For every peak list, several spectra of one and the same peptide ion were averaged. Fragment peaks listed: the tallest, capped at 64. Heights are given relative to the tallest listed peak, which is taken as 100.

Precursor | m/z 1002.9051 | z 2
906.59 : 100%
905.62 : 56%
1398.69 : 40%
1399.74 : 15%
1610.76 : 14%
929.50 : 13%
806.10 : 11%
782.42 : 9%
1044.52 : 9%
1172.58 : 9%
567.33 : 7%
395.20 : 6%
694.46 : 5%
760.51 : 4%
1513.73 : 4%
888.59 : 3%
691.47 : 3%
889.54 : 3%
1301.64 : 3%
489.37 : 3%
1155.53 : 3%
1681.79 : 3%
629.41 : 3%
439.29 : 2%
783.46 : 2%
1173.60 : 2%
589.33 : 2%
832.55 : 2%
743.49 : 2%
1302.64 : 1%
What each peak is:
y5 567.33
y7 +SQ 782.42
y8 +F 929.50
y9 +D 1044.52
y10 +Q 1172.58
y11 +E 1301.64
y12 +P 1398.69
y13 +D 1513.73
y14 +P 1610.76
y14++ 806.10
y15 +A 1681.79
b3 +YC[+57.0215]A 395.20
y10-NH3 1155.53
b5-H2O 589.33
y7 iso1 783.46
y10 iso1 1173.60
y11 iso1 1302.64
y12 iso1 1399.74
Possible peptides:
  YC[+57.0215]APDPEQDFSQGYDGR (99%)
Chemical formula: C85H117N23O32S
Calculated mass: 2003.7956 Da
Explained intensity: 45%
Cleavages seen: 10 of 16
Order taken from the database: Y1-C2, S11-Q12, G13-R17

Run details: The sample is from Zea mays. Dissociation method: HCD. Expect fragment mass errors of up to 0.5 m/z.